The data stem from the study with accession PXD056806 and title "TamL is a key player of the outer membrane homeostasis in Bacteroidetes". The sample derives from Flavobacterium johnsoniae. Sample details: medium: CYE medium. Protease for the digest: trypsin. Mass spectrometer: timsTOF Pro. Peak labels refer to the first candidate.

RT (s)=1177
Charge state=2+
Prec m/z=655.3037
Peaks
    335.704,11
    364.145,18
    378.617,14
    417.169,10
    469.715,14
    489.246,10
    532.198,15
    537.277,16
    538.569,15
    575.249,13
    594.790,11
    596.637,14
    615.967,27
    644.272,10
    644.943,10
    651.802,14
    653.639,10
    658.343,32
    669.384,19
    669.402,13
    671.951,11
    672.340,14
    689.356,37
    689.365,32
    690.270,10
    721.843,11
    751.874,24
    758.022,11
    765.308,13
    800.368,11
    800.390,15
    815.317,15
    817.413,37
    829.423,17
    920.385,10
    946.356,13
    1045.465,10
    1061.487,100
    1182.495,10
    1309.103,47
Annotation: b3 = 364.15, y4 = 489.25, b5-H2O = 532.20, y6-NH3 = 672.34, y6 = 689.36, b7-H2O = 690.27, y8-NH3 = 800.39, y8 = 817.41, y10 = 1061.49
First choice: TFDEGASINNNK, probability 0.90
Theoretical neutral mass: 1308.5946 Da
Share of listed intensity explained: 35%
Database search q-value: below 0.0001
Protein: UDP-N-acetylmuramoylalanine--D-glutamate ligase (murD, A5FIY1)
Protein positions: 239-250
Precursor neutral mass: 1308.593 Da
Residues the ladder does not order: T1-F2, G5-A6, S7-I8, N9-K12